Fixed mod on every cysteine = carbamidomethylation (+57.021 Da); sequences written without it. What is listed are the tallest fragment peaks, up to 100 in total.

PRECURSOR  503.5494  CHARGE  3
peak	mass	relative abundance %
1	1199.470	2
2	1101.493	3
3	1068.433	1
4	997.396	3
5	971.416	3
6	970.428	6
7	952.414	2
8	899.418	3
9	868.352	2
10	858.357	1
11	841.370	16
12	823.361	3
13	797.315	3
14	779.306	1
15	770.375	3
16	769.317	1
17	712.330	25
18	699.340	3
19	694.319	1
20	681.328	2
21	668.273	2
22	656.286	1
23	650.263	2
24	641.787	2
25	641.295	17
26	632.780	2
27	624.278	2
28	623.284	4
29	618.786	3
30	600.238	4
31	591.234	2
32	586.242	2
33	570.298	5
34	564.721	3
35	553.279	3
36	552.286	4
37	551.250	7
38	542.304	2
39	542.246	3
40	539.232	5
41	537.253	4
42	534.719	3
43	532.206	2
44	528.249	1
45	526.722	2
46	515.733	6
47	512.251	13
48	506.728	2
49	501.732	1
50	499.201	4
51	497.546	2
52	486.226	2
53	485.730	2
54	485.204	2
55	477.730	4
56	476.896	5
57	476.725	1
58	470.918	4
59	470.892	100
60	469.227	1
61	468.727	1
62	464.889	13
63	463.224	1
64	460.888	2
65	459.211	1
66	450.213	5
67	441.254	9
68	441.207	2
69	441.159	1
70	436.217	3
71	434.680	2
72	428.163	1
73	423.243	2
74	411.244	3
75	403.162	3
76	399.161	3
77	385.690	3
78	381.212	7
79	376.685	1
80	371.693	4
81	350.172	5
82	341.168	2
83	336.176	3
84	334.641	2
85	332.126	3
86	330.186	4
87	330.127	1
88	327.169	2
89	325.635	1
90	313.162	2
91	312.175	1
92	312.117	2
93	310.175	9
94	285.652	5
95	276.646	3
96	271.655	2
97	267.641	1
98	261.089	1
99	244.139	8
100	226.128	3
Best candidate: RSS(ph)KEEAEMAYK (prob. 60%) or RS(ph)SKEEAEMAYK (prob. 40%)
The fragments leave the site open.
Taxon: Homo sapiens
Neutral mass: 1507.626 Da
Ion assignments for the leading candidate: 226.128: b2-18, 244.139: b2, 261.089: int(EM), 285.652: b5-98^2, 310.175: y2, 312.117: int(EEA-18), 313.162: b3-98, 325.635: b5-18^2, 330.127: int(EEA), 332.126: int(AEM), 334.641: b5^2, 350.172: b6-98^2, 381.212: y3, 385.690: b7-98^2, 399.161: b6^2, 403.162: int(AEMA), 434.680: b7^2, 441.254: b4-98, 450.213: b8-98^2, 470.892: precursor-98^3, 497.546: precursor-18^3, 499.201: b8^2, 512.251: y4, 515.733: b9-98^2, 539.232: b4, 551.250: b10-98^2, 564.721: b9^2, 570.298: b5-98, 591.234: b10-18^2, 600.238: b10^2, 623.284: y5-18, 632.780: b11-98^2, 641.295: y5, 650.263: b5-18, 668.273: b5, 694.319: y6-18, 699.340: b6-98, 712.330: y6, 769.317: a6, 770.375: b7-98, 779.306: b6-18, 797.315: b6, 823.361: y7-18, 841.370: y7, 868.352: b7, 899.418: b8-98, 997.396: b8, 1101.493: b10-98, 1199.470: b10

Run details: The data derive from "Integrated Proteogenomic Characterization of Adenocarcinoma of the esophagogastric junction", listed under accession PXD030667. Species of origin: Homo sapiens. Digestion protease: trypsin. Spectra from autoflex.